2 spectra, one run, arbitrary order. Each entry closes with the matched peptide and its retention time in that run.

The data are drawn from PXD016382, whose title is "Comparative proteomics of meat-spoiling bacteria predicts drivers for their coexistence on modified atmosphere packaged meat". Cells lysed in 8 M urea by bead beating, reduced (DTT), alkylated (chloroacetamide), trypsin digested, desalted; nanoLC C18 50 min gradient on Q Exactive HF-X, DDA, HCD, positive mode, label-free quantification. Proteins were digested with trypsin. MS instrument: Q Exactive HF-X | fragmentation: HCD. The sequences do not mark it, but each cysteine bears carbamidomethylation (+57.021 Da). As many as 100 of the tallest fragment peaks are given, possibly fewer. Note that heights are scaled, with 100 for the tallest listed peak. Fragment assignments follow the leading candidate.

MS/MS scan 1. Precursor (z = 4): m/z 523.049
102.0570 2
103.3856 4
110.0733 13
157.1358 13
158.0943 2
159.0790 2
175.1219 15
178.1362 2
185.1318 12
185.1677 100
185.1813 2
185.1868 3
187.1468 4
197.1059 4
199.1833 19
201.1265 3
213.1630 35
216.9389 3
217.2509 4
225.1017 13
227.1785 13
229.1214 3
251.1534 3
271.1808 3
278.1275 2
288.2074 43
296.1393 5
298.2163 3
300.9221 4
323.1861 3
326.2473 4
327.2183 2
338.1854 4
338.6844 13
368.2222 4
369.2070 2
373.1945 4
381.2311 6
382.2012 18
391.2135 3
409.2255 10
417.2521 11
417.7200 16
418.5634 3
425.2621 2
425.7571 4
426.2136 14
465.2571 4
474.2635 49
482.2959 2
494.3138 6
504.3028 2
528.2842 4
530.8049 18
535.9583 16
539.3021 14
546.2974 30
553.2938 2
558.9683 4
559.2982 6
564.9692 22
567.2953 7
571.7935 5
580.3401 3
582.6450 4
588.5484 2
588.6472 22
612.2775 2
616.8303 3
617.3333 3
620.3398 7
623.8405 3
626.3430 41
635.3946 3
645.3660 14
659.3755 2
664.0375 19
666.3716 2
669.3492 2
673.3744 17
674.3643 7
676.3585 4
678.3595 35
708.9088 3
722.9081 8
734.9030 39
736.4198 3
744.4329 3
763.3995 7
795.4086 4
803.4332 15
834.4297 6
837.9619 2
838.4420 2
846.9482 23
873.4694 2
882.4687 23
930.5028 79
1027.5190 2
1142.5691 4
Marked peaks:
* 175.1219 = y(1)
* 288.2074 = y(2)
* 417.2521 = y(3)
* 546.2974 = y(4)
* 645.3660 = y(5)
* 323.1861 = y(5)^2+
* 744.4329 = y(6)
* 930.5028 = y(8)
* 571.7935 = y(10)^2+
* 678.3595 = y(12)^2+
* 734.9030 = y(13)^2+
* 803.4332 = y(14)^2+
* 535.9583 = y(14)^3+
* 846.9482 = y(15)^2+
* 564.9692 = y(15)^3+
* 882.4687 = y(16)^2+
* 588.6472 = y(16)^3+
* 626.3430 = y(17)^3+
* 664.0375 = y(18)^3+
* 213.1630 = b(2)
* 326.2473 = b(3)
* 580.3401 = b(11)^2+
* 673.3744 = b(13)^2+
* 722.9081 = b(14)^2+
* 158.0943 = y(1)-NH3
* 271.1808 = y(2)-NH3
* 528.2842 = y(4)-H2O
* 1027.5190 = y(9)-H2O
* 669.3492 = y(12)-H2O^2+
* 838.4420 = y(15)-NH3^2+
* 185.1677 = a(2)
* 157.1358 = internal LA-CO
* 159.0790 = internal AS
* 185.1318 = internal LA
* 197.1059 = internal SH-CO
* 199.1833 = internal LL-CO
* 201.1265 = internal EV-CO
* 225.1017 = internal SH
* 227.1785 = internal LL
* 229.1214 = internal EV
* 251.1534 = internal HL
* 278.1275 = internal ASH-H2O
* 296.1393 = internal ASH
* 298.2163 = internal LLA
* 327.2183 = internal LGR
* 338.1854 = internal SHL
* 409.2255 = internal LASH
* 426.2136 = internal GRPN[Deamidated]
* 102.0570 = imm E
* 110.0733 = imm H
Sequence: VLLASHLGRPN[Deamidated]GEVVEELR (confident)
Elution time: 47.1 minutes

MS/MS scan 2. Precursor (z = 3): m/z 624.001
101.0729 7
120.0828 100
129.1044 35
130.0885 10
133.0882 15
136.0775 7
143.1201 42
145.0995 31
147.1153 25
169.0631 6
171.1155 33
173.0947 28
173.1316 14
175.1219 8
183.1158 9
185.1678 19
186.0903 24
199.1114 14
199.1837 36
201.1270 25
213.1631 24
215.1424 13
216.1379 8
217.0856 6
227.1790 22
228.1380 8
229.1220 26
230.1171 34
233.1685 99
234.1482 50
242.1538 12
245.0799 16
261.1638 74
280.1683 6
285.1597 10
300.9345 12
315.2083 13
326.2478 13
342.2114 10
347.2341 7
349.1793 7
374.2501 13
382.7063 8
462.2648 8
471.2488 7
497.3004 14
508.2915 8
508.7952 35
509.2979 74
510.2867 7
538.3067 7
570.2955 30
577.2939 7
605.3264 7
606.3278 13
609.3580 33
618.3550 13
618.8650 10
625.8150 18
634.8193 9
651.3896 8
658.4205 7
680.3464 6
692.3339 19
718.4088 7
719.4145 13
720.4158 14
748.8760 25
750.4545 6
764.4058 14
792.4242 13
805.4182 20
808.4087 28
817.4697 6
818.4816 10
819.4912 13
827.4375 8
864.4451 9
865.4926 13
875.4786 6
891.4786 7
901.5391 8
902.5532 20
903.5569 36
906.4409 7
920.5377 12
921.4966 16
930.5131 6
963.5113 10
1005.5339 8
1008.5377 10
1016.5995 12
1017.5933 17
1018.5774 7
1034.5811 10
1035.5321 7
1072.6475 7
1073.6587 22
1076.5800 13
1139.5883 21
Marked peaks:
* 147.1153 = y(1)
* 234.1482 = y(2)
* 349.1793 = y(3)
* 462.2648 = y(4)
* 577.2939 = y(5)
* 827.4375 = y(7)
* 471.2488 = y(8)^2+
* 1139.5883 = y(10)
* 570.2955 = y(10)^2+
* 634.8193 = y(11)^2+
* 692.3339 = y(12)^2+
* 748.8760 = y(13)^2+
* 805.4182 = y(14)^2+
* 261.1638 = b(2)
* 374.2501 = b(3)
* 129.1044 = y(1)-H2O
* 130.0885 = y(1)-NH3
* 216.1379 = y(2)-H2O
* 625.8150 = y(11)-H2O^2+
* 233.1685 = a(2)
* 120.0828 = imm F
Sequence: FLILDEPTNHLDIDSK (confident)
Elution time: 53.3 minutes